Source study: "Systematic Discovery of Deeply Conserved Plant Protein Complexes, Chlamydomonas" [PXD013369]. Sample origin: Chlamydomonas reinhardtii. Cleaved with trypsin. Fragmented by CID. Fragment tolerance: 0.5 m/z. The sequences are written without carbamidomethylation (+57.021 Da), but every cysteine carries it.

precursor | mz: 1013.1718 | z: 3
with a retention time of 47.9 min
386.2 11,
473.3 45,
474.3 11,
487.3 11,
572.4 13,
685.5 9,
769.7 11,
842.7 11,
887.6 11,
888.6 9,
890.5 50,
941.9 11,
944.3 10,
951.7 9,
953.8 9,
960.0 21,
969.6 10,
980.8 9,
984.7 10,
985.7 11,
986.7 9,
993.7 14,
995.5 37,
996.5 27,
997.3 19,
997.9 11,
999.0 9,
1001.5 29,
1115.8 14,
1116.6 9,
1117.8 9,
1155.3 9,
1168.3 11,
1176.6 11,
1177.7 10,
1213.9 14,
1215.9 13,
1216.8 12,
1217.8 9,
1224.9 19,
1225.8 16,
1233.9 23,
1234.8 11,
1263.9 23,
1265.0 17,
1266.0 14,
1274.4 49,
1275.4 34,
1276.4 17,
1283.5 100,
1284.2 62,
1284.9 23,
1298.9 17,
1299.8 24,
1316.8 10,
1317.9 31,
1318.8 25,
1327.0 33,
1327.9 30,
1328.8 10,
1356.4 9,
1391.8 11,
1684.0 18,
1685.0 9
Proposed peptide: DSPSSFRPSTLSQTGTATTVETTLVSPNR (probable)
Molecular formula: C127H209N37O49 | Calculated mass: 3036.5000 Da | Precursor mass error: -2.1 ppm | Share of listed intensity explained: 27% | Protein match: Tubby C-terminal domain-containing protein (CHLRE_12g520650v5, A8J5Y5) | Taxon: Chlamydomonas reinhardtii | Measured neutral mass: 3036.494 Da | Order not shown by the fragments: D1-A17, V20-E21, P27-R29
What each peak is:
386.2 → y3
473.3 → y4
572.4 → y5
685.5 → y6
887.6 → y8
1115.8 → y10
1116.6 → y10 M+1
1233.9 → b24^2+
1283.5 → b25^2+
1317.9 → y12
1318.8 → y12 M+1
1327.0 → b26^2+